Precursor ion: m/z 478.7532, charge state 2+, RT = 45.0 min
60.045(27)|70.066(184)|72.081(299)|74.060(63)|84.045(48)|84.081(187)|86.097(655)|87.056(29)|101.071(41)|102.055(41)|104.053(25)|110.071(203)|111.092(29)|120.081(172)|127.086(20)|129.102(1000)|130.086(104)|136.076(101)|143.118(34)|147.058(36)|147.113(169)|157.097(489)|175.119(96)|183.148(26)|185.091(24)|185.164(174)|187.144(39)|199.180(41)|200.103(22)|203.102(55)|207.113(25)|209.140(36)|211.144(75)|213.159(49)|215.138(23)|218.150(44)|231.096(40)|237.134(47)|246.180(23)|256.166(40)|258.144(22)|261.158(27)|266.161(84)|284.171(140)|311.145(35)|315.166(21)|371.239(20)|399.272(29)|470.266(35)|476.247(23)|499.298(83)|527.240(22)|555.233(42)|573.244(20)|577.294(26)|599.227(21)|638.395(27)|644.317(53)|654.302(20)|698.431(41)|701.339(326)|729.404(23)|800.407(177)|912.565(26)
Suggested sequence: [+43.0058]-IVGC[+71.0371]SVHK
ID confidence: fairly high, 90%
Alternative assignments: none in contention
Modified residues: carbamylation on the N-terminus and propionamide on C4; Chemical formula: C40H69N13O12S; Monoisotopic mass: 955.4909 Da; Mass error: +1.0 ppm; Intensity explained: 65%; Bonds covered: 5 of 7; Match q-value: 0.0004; Measured neutral mass: 955.492 Da; Order not shown by the fragments: C4-V6
Matched peaks: imm. S (60.045), imm. V (72.081), imm. K-NH3 (84.081), imm. L/I (86.097), imm. H (110.071), a1 (129.102), y1-NH3 (130.086), y1 (147.113), b1 (157.097), internal VH-CO (209.140), internal VH (237.134), b2 (256.166), y2-H2O (266.161), y2 (284.171), y5 (644.317), y6 (701.339), y7 (800.407)

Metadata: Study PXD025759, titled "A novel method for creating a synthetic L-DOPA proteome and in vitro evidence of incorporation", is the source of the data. Biological source: Homo sapiens. Sample conditions: strain: SH-SY5Y; material: cell lysate tryptic digest (pooled, untreated cells); treatment: none (unconverted control digest); dose: none. Digest: trypsin. Which instrument? Q Exactive.